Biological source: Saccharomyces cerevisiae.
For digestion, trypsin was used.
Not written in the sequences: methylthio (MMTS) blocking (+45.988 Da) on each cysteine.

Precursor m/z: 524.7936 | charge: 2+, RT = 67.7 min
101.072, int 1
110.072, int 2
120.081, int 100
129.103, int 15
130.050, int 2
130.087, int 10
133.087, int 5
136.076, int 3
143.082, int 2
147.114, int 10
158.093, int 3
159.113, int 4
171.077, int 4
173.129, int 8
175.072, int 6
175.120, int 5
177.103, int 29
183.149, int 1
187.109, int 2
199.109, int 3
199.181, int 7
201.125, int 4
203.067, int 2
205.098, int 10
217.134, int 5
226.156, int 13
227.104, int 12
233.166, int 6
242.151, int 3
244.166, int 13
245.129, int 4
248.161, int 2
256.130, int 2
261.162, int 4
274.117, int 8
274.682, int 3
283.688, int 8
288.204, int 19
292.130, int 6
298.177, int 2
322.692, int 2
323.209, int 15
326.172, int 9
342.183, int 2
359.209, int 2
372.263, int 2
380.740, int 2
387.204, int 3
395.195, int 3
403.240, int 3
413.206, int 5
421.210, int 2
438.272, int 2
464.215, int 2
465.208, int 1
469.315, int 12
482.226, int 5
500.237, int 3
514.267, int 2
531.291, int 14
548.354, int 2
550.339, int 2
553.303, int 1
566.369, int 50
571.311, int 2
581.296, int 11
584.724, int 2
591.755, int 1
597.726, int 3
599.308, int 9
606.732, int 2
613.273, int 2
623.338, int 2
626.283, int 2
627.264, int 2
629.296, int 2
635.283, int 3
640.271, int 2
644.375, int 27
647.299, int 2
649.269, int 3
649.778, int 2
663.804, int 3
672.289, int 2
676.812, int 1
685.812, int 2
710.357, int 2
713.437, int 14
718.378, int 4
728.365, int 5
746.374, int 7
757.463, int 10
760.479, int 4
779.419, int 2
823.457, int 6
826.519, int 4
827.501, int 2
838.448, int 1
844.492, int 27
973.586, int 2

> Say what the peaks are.
| m/z | ion |
|---|---|
| 175.120 | y1 +R |
| 288.204 | y2 +L |
| 531.291 | y4 +QD |
| 644.375 | y5 +L |
| 322.692 | y5(2+) |
| 757.463 | y6 +L |
| 844.492 | y7 +S |
| 205.098 | b2 +GF |
| 292.130 | b3 +S |
| 158.093 | y1-17 |
| 514.267 | y4-17 |
| 274.117 | b3-18 |
| 387.204 | b4-18 |
| 177.103 | a2 |
| 101.072 | immonium Q |
| 120.081 | immonium F |

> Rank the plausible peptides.
GFSLLQDLR
Conf.: 0.99
Competing matches: none

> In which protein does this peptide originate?
Protein SYG1 (SYG1, P40528), residues 219 to 227.

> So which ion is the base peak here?
The identity of the m/z 120.081 peak is immonium F: the immonium ion of phenylalanine.

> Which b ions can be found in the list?
b2 and b3.